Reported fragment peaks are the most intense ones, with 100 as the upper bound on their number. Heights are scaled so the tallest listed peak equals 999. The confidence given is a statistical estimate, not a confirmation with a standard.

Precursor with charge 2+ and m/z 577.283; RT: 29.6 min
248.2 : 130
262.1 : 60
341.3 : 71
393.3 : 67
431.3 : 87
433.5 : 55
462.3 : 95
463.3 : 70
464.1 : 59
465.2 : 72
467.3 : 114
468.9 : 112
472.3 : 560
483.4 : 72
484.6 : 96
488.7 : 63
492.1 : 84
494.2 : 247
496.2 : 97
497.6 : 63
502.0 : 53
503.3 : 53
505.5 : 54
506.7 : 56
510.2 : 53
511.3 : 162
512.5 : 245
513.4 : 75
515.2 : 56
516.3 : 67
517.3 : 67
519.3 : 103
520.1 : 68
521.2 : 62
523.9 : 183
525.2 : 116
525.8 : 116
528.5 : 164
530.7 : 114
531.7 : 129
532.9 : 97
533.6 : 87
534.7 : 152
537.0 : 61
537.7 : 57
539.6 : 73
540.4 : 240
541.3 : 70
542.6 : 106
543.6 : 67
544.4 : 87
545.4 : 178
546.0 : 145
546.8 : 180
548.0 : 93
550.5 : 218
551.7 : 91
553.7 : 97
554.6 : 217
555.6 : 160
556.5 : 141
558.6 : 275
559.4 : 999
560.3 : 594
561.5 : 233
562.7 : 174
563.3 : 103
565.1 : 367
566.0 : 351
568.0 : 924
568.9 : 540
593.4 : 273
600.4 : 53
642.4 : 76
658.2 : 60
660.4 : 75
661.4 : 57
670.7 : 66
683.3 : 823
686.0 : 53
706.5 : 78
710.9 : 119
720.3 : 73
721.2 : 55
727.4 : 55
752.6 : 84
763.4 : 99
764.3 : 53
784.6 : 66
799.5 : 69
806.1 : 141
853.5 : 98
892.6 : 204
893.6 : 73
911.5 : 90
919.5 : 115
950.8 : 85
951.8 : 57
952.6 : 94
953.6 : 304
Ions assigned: 393.3 -> y3 +VM[+15.9949]K, 494.2 -> y4 +T, 593.4 -> y5 +V, 706.5 -> y6 +I, 763.4 -> y7 +G, 892.6 -> y8 +E, 262.1 -> b2 +NM[+15.9949], 660.4 -> b6, 431.3 -> b4-NH3, 642.4 -> b6-H2O, 568.0 -> prec-H2O++, 764.3 -> y7 M+1, 893.6 -> y8 M+1
Best match: NM[+15.9949]EGIVTVM[+15.9949]K
How sure: confident
Mods: oxidation on M2 and oxidation on M9; Calculated monoisotopic mass: 1152.5519 Da; Explained intensity: 15%; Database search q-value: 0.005; Measured neutral mass: 1152.551 Da

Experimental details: organism=Clostridioides difficile 050-P50-2011. Experimental condition: material: cells (cytoplasmic proteome); genotype: wild type; treatment: low iron; dose: 0.2 µM iron; time: exponential growth phase; medium: Clostridium difficile minimal medium (CDMM). The protein sample was treated with trypsin for digestion. Which instrument and fragmentation? LTQ Orbitrap Elite and CID. Fragment m/z values are accurate only to about 0.5.